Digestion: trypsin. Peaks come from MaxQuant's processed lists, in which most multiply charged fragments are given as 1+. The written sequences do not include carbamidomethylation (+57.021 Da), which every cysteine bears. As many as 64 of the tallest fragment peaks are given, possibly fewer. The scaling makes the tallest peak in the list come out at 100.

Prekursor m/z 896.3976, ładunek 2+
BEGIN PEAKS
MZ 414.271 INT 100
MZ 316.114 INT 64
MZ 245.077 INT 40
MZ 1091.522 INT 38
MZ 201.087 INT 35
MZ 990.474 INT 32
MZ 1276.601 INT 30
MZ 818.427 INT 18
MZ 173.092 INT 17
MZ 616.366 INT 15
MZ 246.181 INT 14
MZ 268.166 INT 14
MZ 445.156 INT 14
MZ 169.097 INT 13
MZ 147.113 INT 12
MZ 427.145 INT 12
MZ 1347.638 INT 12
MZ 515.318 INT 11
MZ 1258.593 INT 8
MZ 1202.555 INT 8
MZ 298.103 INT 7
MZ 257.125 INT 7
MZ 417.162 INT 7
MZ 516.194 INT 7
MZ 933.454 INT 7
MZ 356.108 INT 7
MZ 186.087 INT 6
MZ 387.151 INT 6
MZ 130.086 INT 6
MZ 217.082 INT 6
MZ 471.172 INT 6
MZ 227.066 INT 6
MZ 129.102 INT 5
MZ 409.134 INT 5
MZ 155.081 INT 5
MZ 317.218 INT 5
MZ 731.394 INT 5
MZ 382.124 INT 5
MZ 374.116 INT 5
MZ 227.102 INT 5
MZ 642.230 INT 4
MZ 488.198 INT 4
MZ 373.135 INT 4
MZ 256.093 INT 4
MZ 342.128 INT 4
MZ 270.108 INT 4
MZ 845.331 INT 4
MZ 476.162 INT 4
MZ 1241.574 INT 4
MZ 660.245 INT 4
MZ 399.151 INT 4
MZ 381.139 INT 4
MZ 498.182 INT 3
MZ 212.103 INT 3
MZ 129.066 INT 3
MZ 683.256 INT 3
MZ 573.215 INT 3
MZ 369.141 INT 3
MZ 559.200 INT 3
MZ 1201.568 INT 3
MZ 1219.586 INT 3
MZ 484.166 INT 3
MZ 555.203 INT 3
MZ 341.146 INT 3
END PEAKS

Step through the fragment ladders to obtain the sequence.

For precursor m/z 896.3976 and charge 2+: neutral mass 1790.781 Da.

Reading the y ions from the C-terminus, with water plus a proton (19.018) as the start:
y1 147.113: +128.095 = K
y2 246.181: +99.068 = V
y3 317.218: +71.037 = A
y4 414.271: +97.053 = P
y5 515.318: +101.047 = T
y6 616.366: +101.048 = T
y7 731.394: +115.028 = D
y8 818.427: +87.033 = S
y9 933.454: +115.027 = D
y10 990.474: +57.020 = G
y11 1091.522: +101.048 = T
y12 1219.586: +128.064 = Q
y13 1276.601: +57.015 = G
y14 1347.638: +71.037 = A
End of the y ladder to MH+: 444.15 = a gap, left open

b series, reading in from the N-terminus, initial value a proton (1.007):
b2 201.087: +200.080 = maybe A + E; order not shown
b3 316.114: +115.027 = D
b4 445.156: +129.042 = E
b5 516.194: +71.038 = A
b6 573.215: +57.021 = G

The steps fix {200.080}DEAGQTGDSDTTPAVK, where a mass stands for residues that they leave open.

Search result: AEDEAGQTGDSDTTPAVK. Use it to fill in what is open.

- AE: calculated 200.080, observed 200.080
Whole peptide: calculated 1790.781 Da, measured 1790.781.

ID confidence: 99%
Labelled peaks: 129.066 (int(AG)), 129.102 (y1-18), 130.086 (y1-17), 147.113 (y1), 169.097 (int(PA)), 173.092 (a2), 186.087 (int(GQ)), 201.087 (b2), 217.082 (int(DT)), 227.066 (int(ED-18)), 245.077 (int(ED)), 246.181 (y2), 257.125 (int(AGQ)), 268.166 (int(PAV)), 298.103 (b3-18), 316.114 (b3), 317.218 (y3), 356.108 (int(EDE-18)), 373.135 (int(DEAG)), 374.116 (int(EDE)), 414.271 (y4), 417.162 (a4), 427.145 (b4-18), 445.156 (b4), 488.198 (a5), 498.182 (b5-18), 515.318 (y5), 516.194 (b5), 555.203 (b6-18), 573.215 (b6), 616.366 (y6), 731.394 (y7), 818.427 (y8), 933.454 (y9), 990.474 (y10), 1091.522 (y11), 1201.568 (y12-18), 1202.555 (y12-17), 1219.586 (y12), 1258.593 (y13-18), 1276.601 (y13), 1347.638 (y14)